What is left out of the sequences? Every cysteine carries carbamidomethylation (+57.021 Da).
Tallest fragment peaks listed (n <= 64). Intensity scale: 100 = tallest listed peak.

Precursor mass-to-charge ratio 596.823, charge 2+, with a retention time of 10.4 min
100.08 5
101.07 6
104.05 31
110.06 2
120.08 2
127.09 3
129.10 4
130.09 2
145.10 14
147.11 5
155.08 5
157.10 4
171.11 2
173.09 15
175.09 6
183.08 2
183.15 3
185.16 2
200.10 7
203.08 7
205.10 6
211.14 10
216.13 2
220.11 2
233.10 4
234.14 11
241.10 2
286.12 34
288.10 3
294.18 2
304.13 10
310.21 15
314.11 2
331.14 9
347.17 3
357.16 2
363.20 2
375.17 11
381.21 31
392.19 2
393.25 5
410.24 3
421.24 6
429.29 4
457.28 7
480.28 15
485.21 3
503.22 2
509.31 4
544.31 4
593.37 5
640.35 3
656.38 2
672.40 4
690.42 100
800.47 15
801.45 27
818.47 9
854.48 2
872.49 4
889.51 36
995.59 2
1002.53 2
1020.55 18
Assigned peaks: y1 (147.11), y2 (234.14), y3 (381.21), y4 (480.28), y5 (593.37), y6 (690.42), y7 (818.47), y8 (889.51), y9 (1020.55), b2 (173.09), b3 (304.13), b4 (375.17), b5 (503.22), y1-H2O (129.10), y1-NH3 (130.09), y2-H2O (216.13), y3-H2O (363.20), y7-H2O (800.47), y7-NH3 (801.45), y8-NH3 (872.49), b2-H2O (155.08), b3-H2O (286.12), b4-H2O (357.16), b5-H2O (485.21), a2 (145.10), a4 (347.17), int MA-CO (175.09), int PL-CO (183.15), int AQ (200.10), int MA (203.08), int TM-CO (205.10), int PL (211.14), int TM (233.10), int PLV (310.21), int MAQ (331.14), int AQPL (410.24), int PLVF (457.28), int PLVFS (544.31), immonium Q (101.07), immonium M (104.05), immonium F (120.08)
Top candidate: ATMAQPLVFSK, probability 0.99
Mods: none; Chemical formula: C54H89N13O15S; Theoretical neutral mass: 1191.6322 Da; Bonds covered: 9 of 10; Order taken from the database: A1-T2

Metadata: Peptides were generated by digestion with trypsin. Instrument used: Orbitrap Fusion Lumos.